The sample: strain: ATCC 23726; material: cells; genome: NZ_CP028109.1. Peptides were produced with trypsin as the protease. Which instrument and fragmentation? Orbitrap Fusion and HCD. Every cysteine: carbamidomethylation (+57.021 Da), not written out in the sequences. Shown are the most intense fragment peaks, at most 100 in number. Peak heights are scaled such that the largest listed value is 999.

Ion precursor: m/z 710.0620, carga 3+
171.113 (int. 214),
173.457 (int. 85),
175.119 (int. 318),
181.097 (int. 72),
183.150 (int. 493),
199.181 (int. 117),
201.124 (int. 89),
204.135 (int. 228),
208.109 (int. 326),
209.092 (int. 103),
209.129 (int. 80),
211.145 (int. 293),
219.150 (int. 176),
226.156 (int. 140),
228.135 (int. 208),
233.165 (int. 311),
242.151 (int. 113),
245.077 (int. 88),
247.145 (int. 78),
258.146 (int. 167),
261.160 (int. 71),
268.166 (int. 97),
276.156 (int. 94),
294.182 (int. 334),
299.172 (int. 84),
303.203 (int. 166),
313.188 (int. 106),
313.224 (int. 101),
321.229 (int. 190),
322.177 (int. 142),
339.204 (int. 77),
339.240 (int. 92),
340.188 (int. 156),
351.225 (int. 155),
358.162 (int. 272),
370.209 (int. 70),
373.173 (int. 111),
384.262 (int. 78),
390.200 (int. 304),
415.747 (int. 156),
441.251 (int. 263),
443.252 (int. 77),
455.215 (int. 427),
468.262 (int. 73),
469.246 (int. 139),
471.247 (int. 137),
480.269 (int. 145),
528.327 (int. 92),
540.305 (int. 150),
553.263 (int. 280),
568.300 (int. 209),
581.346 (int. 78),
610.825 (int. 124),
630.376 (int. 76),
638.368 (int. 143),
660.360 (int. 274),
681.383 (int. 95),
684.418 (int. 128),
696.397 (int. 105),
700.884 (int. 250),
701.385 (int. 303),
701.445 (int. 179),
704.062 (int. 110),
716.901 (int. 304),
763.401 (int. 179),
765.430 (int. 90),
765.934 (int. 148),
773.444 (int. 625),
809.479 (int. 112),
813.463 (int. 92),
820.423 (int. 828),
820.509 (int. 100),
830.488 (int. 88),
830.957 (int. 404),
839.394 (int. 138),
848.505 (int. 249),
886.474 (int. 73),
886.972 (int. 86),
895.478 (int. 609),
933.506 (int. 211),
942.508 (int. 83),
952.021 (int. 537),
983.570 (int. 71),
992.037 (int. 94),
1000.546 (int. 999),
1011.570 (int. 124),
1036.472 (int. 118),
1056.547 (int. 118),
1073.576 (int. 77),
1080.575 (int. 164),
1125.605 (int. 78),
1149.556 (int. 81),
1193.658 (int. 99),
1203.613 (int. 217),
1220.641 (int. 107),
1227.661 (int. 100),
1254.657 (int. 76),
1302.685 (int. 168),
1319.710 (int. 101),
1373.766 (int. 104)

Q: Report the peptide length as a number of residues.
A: A total of 18 residues.

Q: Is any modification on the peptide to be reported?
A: None.

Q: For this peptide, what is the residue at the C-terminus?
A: Arginine, R.

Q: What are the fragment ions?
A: 175.119 [y1 +R], 701.445 [y6], 351.225 [y6++], 830.488 [y7 +E], 415.747 [y7++], 480.269 [y8++ +E], 1073.576 [y9 +N], 1220.641 [y10 +F], 610.825 [y10++], 1319.710 [y11 +V], 660.360 [y11++], 716.901 [y12++ +I], 773.444 [y13++ +I], 830.957 [y14++ +D], 895.478 [y15++ +E], 952.021 [y16++ +L], 1000.546 [y17++ +P], 226.156 [b2 +KP], 339.240 [b3 +L], 696.397 [b6 +EDI], 809.479 [b7 +I], 528.327 [y4-NH3], 684.418 [y6-NH3], 813.463 [y7-NH3], 942.508 [y8-NH3], 1056.547 [y9-NH3], 1203.613 [y10-NH3], 1302.685 [y11-NH3], 886.474 [y15-H2O++], 886.972 [y15-NH3++], 992.037 [y17-NH3++], 209.129 [b2-NH3], 321.229 [b3-H2O], 340.188 [b6-NH3++], 704.062 [prec-H2O+++], 183.150 [int PL-CO], 201.124 [int VT], 211.145 [int PL], 219.150 [int VF-CO], 245.077 [int ED], 247.145 [int VF], 258.146 [int GVT], 358.162 [int LED], 455.215 [int PLED], 471.247 [int LEDI], 568.300 [int PLEDI], 681.383 [int PLEDII]

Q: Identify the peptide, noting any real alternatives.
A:
#1 KPLEDIIVFNEEGVTIRR (confidence 99%)
Looks chimeric with: QPIFIGPLYNEK [z=2] - 276.156 [y2], 339.204 [b3], 390.200 [y3], 553.263 [y4], 763.401 [y6], 820.423 [y7], 933.506 [y8], 1080.575 [y9], 1193.658 [y10]